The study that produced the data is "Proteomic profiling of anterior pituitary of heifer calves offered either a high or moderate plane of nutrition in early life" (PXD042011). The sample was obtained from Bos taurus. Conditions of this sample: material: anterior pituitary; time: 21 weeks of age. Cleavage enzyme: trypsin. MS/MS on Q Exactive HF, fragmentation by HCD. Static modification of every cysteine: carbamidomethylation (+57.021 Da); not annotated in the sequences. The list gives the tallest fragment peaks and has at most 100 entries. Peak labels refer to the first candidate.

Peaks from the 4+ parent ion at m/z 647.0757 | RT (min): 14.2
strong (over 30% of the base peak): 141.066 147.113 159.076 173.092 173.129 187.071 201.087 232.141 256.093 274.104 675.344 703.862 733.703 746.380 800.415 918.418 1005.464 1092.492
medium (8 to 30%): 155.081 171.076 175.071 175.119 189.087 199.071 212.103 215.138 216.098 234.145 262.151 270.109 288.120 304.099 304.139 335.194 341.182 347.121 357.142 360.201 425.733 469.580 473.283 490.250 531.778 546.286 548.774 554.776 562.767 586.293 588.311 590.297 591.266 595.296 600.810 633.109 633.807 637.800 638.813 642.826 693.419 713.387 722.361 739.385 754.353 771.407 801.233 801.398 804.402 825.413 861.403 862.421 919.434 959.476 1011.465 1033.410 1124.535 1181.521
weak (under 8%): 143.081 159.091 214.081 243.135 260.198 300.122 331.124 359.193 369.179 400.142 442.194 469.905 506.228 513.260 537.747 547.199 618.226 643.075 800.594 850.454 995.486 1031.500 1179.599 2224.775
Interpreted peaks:
  147.113 y1
  159.076 a2
  187.071 b2
  234.145 y2
  256.093 b3-H2O
  274.104 b3
  335.194 y3
  369.179 b4-H2O
  425.733 b8²⁺
  469.580 y13³⁺
  490.250 b9²⁺
  546.286 y5
  554.776 b10²⁺
  590.297 b11²⁺
  638.813 b12²⁺
  642.826 parent-NH3⁴⁺
  643.075 parent-NH3⁴⁺+i
  703.862 y13²⁺
  713.387 b7
  733.703 y20³⁺
  739.385 y14²⁺
  771.407 y21³⁺
  800.415 y22³⁺
  850.454 b8
  862.421 y8
  959.476 y9
  1179.599 b11
Leading candidate: GESLGIRHEEAPGHRPTTNPNTSK
Conf.: near certain, 99%
Modified residues: none | Monoisotopic mass: 2584.2742 Da | Cleavages seen: 15 of 23 | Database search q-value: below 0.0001 | Observed mass: 2584.274 Da | Residues the ladder does not order: G1-E2, G5-R7, G13-R15, T17-N19, P20-N21